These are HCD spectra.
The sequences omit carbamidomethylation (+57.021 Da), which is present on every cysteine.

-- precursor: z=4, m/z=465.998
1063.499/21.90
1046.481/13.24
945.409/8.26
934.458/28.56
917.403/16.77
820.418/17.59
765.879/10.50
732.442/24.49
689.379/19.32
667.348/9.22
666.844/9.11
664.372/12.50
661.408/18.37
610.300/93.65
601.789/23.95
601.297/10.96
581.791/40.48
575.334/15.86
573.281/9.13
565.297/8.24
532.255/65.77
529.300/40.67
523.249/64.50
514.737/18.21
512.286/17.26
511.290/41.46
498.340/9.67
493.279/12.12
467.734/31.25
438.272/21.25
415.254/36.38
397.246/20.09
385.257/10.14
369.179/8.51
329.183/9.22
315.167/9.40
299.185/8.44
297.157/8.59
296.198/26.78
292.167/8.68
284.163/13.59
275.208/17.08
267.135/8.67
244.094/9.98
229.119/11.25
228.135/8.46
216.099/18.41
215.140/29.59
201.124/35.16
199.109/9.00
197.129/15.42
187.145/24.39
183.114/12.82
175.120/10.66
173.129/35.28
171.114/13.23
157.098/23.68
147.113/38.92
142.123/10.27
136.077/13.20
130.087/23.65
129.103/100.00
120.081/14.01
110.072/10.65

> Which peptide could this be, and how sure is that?
LTVTNLGVENMNHYKK
Conf.: 99%
Runners-up: n/a

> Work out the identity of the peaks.
Imm-H at 110.072; y1-H2O+ at 129.103; y1-NH3+ at 130.087; Imm-Y at 136.077; y1+ at 147.113; GV internal at 157.098; LG internal at 171.114; TV-CO internal at 173.129; TV-H2O internal at 183.114; a2+ at 187.145; b2-H2O+ at 197.129; TV internal at 201.124; b2+ at 215.140; TN internal at 216.099; NL internal at 228.135; VE internal at 229.119; EN internal at 244.094; y2+ at 275.208; YK internal at 292.167; b3-H2O+ at 296.198; VTN-H2O internal at 297.157; VTN internal at 315.167; TNL internal at 329.183; b4-H2O+ at 397.246; b4+ at 415.254; y3+ at 438.272; y7++ at 467.734; b5-H2O+ at 511.290; y8-H2O++ at 523.249; b5+ at 529.300; y8++ at 532.255; y9-NH3++ at 573.281; y4+ at 575.334; y9++ at 581.791; y10-H2O++ at 601.297; y10-NH3++ at 601.789; y10++ at 610.300; y11++ at 666.844; y11++ iso1 at 667.348; y5+ at 689.379; y13-NH3++ at 765.879; y6+ at 820.418; y7+ at 934.458; y8-NH3+ at 1046.481; y8+ at 1063.499

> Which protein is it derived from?
Tyrosine-protein phosphatase non-receptor type 9 (PTPN9, P43378), residues 429 to 444.

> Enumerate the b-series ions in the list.
b2, b4 and b5.

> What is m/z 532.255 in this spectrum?
That's y8++ at m/z 532.255, in other words the last 8 residues (ENMNHYKK), charge 2+.